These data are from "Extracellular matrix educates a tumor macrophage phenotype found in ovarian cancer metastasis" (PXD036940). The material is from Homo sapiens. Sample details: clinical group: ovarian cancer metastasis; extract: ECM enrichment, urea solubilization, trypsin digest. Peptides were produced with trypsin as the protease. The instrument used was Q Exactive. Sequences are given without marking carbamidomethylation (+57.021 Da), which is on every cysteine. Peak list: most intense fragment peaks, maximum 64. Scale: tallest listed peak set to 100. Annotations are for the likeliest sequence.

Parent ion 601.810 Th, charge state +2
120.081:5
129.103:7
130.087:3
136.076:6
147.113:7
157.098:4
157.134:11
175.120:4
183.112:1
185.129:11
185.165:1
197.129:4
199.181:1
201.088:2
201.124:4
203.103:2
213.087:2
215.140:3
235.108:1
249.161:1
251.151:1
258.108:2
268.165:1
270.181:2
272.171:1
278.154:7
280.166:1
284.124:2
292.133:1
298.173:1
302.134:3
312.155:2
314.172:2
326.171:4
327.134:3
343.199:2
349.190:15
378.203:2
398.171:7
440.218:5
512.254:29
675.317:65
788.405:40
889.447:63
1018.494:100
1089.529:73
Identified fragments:
129.103,y1-H2O
130.087,y1-NH3
136.076,immonium Y
147.113,y1
157.134,a2
185.129,b2
197.129,TL-H2O internal
201.088,AE internal
215.140,TL internal
235.108,YA internal
278.154,y2
284.124,AET-H2O internal
302.134,AET internal
314.172,b3
327.134,YY internal
349.190,y3
378.203,TLY internal
398.171,YYA internal
440.218,LYY internal
512.254,y4
675.317,y5
788.405,y6
889.447,y7
1018.494,y8
1089.529,y9
Putative IDs:
#1 LAETLYYAMK (0.99)
Monoisotopic mass: 1201.6053 Da
Explained intensity: 91%
Bonds covered: 9 of 9
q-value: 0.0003
Protein: Annexin A5 (ANXA5, P08758)
Protein positions: 251-260
Species: Homo sapiens
Observed mass: 1201.605 Da
Termini: one end was not made by the enzyme
Order not fixed by the main ion series: none